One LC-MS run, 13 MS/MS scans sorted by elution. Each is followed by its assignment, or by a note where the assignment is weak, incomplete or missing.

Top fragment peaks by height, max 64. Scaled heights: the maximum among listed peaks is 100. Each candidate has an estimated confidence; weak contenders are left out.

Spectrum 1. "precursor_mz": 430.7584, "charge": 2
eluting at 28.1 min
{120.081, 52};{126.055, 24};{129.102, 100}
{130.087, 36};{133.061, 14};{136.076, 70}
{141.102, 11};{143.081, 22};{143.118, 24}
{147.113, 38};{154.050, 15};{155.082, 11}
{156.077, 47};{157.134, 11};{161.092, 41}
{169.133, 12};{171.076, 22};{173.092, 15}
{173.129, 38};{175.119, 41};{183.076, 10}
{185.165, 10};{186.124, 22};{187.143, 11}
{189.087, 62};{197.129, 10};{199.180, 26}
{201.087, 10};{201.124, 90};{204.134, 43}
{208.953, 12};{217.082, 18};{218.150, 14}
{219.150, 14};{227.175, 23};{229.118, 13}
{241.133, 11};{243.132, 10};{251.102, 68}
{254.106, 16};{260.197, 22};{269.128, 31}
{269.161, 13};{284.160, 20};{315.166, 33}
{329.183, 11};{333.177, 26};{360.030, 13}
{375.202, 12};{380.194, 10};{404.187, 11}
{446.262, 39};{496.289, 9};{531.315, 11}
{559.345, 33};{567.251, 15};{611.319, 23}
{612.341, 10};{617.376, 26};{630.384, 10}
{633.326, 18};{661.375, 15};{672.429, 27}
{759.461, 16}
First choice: TSLLLEGK - 0.99
Modifications: none
Organism: Mus musculus
Peaks accounted for: 129.102 (y1-18), 130.087 (y1-17), 147.113 (y1), 161.092 (a2), 171.076 (b2-18), 186.124 (y2-18), 189.087 (b2), 204.134 (y2), 284.160 (b3-18), 315.166 (y3-18), 333.177 (y3), 446.262 (y4), 559.345 (y5), 672.429 (y6), 759.461 (y7)

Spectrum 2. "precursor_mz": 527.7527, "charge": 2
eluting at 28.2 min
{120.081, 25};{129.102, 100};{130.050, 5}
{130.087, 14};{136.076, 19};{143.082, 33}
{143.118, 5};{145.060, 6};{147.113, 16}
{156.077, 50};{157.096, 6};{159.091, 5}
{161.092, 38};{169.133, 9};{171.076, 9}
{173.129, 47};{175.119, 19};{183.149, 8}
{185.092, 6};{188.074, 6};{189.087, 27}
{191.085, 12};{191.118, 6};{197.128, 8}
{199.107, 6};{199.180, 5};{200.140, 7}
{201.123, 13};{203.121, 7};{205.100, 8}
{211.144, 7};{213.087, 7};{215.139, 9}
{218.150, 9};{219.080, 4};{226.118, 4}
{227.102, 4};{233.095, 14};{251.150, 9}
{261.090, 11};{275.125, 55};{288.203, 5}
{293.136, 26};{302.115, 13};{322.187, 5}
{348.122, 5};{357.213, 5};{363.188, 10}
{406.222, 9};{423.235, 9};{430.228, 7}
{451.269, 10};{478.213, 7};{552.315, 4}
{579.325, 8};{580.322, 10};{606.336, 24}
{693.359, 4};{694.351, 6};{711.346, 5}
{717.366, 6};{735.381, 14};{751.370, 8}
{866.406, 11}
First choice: TSMESLIHH - 0.99
Modifications: none
Organism: Mus musculus
Peaks accounted for: 156.077 (y1), 161.092 (a2), 171.076 (b2-18), 189.087 (b2), 275.125 (y2-18), 293.136 (y2), 302.115 (b3-18), 348.122 (int SME), 406.222 (y3), 451.269 (int SLIH), 606.336 (y5), 717.366 (y6-18), 735.381 (y6)

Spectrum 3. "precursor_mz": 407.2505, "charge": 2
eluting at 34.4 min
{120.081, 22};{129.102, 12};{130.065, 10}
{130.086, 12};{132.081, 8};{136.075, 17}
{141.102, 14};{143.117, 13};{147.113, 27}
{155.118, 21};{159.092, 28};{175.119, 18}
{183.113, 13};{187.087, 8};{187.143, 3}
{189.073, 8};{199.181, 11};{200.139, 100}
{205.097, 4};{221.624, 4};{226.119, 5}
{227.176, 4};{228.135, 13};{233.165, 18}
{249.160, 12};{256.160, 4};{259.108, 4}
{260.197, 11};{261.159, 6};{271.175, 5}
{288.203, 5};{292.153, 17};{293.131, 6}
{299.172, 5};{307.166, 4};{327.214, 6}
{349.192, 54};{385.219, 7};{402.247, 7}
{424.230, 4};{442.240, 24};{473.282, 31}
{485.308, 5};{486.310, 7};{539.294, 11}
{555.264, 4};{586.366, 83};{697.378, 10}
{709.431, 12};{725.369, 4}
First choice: NILANLR - 0.99
Modifications: none
Organism: Mus musculus
Peaks accounted for: 175.119 (y1), 200.139 (a2), 228.135 (b2), 271.175 (y2-17), 288.203 (y2), 299.172 (int LAN), 385.219 (y3-17), 402.247 (y3), 473.282 (y4), 586.366 (y5)

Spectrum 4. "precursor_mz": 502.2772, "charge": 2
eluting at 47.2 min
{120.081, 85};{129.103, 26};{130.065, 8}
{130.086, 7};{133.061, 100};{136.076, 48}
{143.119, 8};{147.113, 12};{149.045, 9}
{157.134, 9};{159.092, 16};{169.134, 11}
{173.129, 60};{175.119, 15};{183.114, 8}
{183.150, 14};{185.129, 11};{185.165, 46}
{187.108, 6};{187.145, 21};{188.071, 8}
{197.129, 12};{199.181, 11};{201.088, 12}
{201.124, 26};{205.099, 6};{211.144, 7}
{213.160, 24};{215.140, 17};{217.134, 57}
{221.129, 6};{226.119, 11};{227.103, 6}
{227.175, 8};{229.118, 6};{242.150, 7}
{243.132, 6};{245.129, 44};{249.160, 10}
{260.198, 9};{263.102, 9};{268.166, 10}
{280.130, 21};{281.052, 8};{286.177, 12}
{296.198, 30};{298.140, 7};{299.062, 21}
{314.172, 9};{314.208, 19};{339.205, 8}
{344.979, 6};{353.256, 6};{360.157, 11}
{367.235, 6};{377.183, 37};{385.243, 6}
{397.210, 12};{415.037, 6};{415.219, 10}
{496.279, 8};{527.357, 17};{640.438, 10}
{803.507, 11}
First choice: IVTIAEPFN - 0.98
Modifications: none
Organism: Mus musculus
Peaks accounted for: 120.081 (imm F), 133.061 (y1), 185.165 (a2), 213.160 (b2), 263.102 (y2-17), 268.166 (int TIA-18), 280.130 (y2), 286.177 (int TIA), 296.198 (b3-18), 298.140 (int AEP), 314.172 (int IAE), 314.208 (b3), 360.157 (y3-17), 377.183 (y3), 385.243 (int VTIA), 415.219 (int TIAE)

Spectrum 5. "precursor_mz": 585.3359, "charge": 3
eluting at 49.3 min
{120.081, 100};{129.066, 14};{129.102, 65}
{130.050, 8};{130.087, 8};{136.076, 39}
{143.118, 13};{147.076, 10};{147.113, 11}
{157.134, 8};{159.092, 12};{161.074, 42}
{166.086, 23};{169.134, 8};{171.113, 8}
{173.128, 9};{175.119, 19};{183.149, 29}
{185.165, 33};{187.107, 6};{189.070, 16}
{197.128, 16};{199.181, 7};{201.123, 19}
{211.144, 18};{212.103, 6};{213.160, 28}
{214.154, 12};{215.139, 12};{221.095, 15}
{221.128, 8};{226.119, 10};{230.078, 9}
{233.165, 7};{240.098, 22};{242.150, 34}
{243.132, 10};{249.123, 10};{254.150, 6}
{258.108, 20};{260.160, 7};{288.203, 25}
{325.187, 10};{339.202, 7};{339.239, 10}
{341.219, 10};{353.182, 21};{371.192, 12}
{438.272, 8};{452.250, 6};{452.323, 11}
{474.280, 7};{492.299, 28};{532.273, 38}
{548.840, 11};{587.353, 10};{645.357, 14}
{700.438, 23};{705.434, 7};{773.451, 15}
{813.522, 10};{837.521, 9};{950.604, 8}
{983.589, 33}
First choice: GMEQIVLPIKLPSSNK - 0.90
Modifications: none
Organism: Mus musculus
Peaks accounted for: 129.102 (y1-18), 130.087 (y1-17), 147.113 (y1), 161.074 (a2), 166.086 (y3-17(2+)), 189.070 (b2), 339.239 (int PIK), 341.219 (int QIV), 353.182 (int EQI-18), 371.192 (int EQI), 452.323 (int LPIK), 492.299 (y9(2+)), 532.273 (y5), 548.840 (y10(2+)), 645.357 (y6), 773.451 (y7), 983.589 (y9)

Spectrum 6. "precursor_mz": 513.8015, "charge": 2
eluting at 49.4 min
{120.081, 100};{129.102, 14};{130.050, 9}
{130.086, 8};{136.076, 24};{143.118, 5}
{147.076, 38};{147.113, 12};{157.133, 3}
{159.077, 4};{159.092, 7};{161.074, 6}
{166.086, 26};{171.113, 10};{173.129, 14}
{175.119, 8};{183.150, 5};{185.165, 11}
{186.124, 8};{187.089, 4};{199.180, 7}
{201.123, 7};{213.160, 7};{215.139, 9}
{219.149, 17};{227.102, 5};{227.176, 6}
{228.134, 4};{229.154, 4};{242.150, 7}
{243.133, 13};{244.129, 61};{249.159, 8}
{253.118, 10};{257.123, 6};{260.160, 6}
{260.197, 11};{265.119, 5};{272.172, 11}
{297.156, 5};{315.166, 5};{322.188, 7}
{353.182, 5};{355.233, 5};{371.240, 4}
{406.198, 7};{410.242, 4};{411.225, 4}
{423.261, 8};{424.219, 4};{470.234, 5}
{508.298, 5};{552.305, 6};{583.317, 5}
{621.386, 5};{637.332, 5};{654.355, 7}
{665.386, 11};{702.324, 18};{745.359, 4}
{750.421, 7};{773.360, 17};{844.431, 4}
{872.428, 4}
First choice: NVQQLAILGA - 0.85
Modifications: none
Organism: Mus musculus
Peaks accounted for: 147.076 (y2), 186.124 (a2), 242.150 (y3-18), 260.160 (y3), 355.233 (y4-18), 470.234 (b4), 583.317 (b5), 637.332 (b6-17), 654.355 (b6)

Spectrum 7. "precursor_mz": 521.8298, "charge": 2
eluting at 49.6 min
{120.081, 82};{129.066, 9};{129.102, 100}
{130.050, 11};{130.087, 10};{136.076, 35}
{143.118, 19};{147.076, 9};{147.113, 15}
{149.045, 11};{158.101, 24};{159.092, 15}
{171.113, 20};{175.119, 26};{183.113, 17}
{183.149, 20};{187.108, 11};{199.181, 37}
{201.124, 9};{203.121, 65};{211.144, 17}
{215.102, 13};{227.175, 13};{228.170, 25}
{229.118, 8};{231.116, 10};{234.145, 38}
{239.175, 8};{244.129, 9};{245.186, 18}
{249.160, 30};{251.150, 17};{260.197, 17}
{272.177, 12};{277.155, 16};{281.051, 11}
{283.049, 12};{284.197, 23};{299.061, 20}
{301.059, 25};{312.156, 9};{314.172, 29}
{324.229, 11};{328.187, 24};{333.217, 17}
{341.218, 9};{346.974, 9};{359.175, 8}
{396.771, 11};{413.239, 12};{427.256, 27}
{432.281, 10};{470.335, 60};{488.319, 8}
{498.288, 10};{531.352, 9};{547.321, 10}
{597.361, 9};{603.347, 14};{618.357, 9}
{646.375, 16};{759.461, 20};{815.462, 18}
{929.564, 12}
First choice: LGILDVVVKS - 0.90
Modifications: none
Organism: Mus musculus
Peaks accounted for: 143.118 (a2), 171.113 (b2), 234.145 (y2), 284.197 (b3), 333.217 (y3), 432.281 (y4), 531.352 (y5), 646.375 (y6), 759.461 (y7), 929.564 (y9)

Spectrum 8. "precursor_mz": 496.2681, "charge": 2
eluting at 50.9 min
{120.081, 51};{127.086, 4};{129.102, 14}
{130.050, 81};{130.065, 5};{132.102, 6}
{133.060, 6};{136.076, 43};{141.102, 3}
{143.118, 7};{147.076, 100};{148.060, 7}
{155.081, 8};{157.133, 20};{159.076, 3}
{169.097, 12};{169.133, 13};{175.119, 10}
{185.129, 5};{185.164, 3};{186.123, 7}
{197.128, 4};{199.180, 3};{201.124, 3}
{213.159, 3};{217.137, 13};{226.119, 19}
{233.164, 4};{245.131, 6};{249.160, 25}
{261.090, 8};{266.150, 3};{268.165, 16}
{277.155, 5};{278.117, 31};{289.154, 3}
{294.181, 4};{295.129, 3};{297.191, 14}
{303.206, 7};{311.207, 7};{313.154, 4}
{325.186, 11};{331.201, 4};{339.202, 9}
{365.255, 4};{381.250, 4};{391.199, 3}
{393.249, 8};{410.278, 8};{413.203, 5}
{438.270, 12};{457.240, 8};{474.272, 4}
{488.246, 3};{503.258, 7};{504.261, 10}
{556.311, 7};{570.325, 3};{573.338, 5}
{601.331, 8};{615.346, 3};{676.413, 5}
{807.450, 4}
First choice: YLGPAVLMQ - 0.95
Modifications: none
Organism: Mus musculus
Peaks accounted for: 127.086 (int GP-28), 130.050 (y1-17), 136.076 (imm Y), 141.102 (int PA-28), 147.076 (y1), 155.081 (int GP), 169.097 (int PA), 185.164 (int VL-28), 213.159 (int VL), 217.137 (int LM-28), 226.119 (int GPA), 245.131 (int LM), 249.160 (a2), 261.090 (y2-17), 268.165 (int LGP), 277.155 (b2), 278.117 (y2), 325.186 (int GPAV), 339.202 (int LGPA), 381.250 (int PAVL), 391.199 (y3), 573.338 (a6), 601.331 (b6)

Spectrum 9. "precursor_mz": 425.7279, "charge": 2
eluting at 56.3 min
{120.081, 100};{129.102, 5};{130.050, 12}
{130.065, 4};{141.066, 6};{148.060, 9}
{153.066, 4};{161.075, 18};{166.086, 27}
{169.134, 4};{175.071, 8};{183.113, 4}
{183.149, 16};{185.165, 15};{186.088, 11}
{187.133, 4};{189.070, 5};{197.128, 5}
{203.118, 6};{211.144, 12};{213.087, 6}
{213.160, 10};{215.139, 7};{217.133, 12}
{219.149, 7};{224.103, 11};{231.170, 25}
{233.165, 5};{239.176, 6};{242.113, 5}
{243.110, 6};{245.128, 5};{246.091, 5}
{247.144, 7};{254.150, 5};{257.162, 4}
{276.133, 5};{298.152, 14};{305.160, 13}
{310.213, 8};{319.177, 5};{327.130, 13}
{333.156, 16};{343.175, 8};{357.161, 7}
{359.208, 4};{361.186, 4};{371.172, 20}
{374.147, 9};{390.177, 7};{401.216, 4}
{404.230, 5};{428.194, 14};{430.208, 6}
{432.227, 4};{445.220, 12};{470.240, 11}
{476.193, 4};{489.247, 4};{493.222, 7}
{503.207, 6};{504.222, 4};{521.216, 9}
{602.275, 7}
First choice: GMGGAFVLV - 0.70
Peaks accounted for: 120.081 (imm F), 161.075 (a2), 186.088 (int GGA), 189.070 (b2), 213.160 (y2-18), 231.170 (y2), 246.091 (b3), 276.133 (int GAF), 333.156 (int GGAF), 374.147 (b5), 493.222 (a6), 503.207 (b6-18), 521.216 (b6), 602.275 (b7-18)

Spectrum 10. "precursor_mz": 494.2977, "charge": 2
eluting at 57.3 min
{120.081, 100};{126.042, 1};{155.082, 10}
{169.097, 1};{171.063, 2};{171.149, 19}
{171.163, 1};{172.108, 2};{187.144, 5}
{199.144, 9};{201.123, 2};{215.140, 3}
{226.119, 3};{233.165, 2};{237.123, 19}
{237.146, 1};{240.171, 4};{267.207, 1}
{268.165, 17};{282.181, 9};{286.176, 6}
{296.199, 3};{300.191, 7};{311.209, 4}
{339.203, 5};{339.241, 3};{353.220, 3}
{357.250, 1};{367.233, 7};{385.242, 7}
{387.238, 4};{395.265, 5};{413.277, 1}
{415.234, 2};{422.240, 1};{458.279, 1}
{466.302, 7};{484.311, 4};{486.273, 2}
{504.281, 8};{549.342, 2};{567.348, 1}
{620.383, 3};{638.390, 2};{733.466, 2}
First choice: VVTIAPGLFA - 0.99
Modifications: none
Organism: Mus musculus
Peaks accounted for: 120.081 (imm F), 155.082 (int PG), 169.097 (int AP), 171.149 (a2), 187.144 (int TI-28), 199.144 (b2), 201.123 (int VT), 215.140 (int TI), 226.119 (int APG), 237.123 (y2), 268.165 (int PGL), 282.181 (b3-18), 286.176 (int TIA), 300.191 (b3), 339.203 (int IAPG), 385.242 (int VTIA), 395.265 (b4-18), 413.277 (b4), 415.234 (int PGLF), 466.302 (b5-18), 484.311 (b5), 504.281 (y5), 638.390 (b7), 733.466 (b8-18)

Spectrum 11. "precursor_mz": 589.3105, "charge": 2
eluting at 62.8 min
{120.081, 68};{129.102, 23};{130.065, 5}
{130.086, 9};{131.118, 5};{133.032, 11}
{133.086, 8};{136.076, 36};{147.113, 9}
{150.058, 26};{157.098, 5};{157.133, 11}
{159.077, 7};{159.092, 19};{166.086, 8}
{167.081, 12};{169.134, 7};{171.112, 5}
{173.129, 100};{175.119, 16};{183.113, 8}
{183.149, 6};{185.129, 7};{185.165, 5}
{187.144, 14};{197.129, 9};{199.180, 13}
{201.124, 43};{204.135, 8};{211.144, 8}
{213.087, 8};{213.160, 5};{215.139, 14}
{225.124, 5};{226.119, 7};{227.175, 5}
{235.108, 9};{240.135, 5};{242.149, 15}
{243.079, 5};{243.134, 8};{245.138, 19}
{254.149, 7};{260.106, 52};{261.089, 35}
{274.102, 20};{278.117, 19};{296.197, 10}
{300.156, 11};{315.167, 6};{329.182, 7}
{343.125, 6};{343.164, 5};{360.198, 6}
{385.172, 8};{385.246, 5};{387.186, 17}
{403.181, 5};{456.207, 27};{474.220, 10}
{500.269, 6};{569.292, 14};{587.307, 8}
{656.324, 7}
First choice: SLSDALISLQM - 0.99
Modifications: none
Organism: Mus musculus
Peaks accounted for: 150.058 (y1), 173.129 (a2), 183.113 (b2-18), 201.124 (b2), 260.106 (y2-18), 261.089 (y2-17), 274.102 (int SDA), 278.117 (y2), 300.156 (int DAL), 329.182 (int SLQ), 385.172 (b4-18), 385.246 (int ALIS), 387.186 (int LSDA), 403.181 (b4), 456.207 (b5-18), 474.220 (b5), 569.292 (b6-18), 587.307 (b6)

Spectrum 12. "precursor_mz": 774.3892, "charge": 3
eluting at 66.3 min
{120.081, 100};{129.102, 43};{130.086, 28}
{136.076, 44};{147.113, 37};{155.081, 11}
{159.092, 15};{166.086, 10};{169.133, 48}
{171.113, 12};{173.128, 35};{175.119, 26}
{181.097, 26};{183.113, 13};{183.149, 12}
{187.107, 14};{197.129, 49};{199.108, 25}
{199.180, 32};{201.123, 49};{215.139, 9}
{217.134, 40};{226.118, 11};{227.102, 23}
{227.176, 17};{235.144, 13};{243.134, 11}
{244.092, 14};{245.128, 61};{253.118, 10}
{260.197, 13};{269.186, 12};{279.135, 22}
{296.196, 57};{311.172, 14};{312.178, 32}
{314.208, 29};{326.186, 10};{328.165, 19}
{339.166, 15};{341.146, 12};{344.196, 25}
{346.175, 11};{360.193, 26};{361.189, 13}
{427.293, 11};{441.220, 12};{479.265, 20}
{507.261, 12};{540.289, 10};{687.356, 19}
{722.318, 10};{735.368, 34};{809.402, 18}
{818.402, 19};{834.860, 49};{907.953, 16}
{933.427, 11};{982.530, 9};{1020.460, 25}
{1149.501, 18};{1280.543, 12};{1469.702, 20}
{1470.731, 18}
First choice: FPVYPTFPQDFHEVEDLIK - 0.90
Modifications: none
Peaks accounted for: 120.081 (imm F), 129.102 (y1-18), 130.086 (y1-17), 136.076 (imm Y), 147.113 (y1), 217.134 (a2), 245.128 (b2), 260.197 (y2), 326.186 (b3-18), 328.165 (int PTF-18), 341.146 (int PQD), 344.196 (b3), 346.175 (int PTF), 360.193 (int PVY), 479.265 (a4), 507.261 (b4), 687.356 (b6-18), 735.368 (y12(2+)), 907.953 (y15(2+)), 982.530 (y8)

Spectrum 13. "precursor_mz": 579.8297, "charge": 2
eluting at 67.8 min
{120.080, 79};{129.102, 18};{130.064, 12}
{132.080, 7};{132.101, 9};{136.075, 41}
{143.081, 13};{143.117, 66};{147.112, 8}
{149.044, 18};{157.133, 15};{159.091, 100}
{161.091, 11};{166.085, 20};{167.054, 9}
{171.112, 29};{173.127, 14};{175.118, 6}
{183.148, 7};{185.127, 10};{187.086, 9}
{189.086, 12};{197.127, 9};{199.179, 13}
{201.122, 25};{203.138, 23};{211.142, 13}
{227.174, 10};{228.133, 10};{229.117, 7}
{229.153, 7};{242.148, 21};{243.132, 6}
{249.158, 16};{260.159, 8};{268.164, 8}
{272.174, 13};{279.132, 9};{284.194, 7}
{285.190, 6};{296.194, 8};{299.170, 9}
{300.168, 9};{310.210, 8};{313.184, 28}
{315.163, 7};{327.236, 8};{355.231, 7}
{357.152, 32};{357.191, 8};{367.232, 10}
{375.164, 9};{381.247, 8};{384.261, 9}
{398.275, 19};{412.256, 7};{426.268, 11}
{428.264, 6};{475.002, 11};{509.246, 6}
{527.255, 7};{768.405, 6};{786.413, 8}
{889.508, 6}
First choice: STWLGVAALGLA - 0.85
Modifications: none
Peaks accounted for: 159.091 (imm W), 161.091 (a2), 185.127 (y2-18), 189.086 (b2), 203.138 (y2), 228.133 (int GVA), 242.148 (y3-18), 260.159 (y3), 284.194 (int LGL), 299.170 (int GVAA), 313.184 (int AALG), 355.231 (y4-18), 357.152 (b3-18), 357.191 (int WLG), 375.164 (b3), 527.255 (b5-18), 768.405 (b8-18), 786.413 (b8)

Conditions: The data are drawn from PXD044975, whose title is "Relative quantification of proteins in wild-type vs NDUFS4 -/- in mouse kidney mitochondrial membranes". The specimen is from Mus musculus. The study examines how loss of complex I subunit NDUFS4, in a mouse model of Leigh syndrome, affects complex I structure, assembly and function. This dataset gives label-free relative quantification of proteins in kidney mitochondrial membranes from wild-type and ndufs4 knockout littermates, with repeated injections of one sample per genotype. Kidney mitochondrial membranes (20 µg) digested with trypsin in 0.5% deoxycholate for 48 h; deoxycholate removed by ethyl acetate extraction; nano C18 reverse-phase LC, 84 min gradient; Q Exactive Plus, HCD top-10 DDA, label-free. Digestion: trypsin. These are HCD spectra.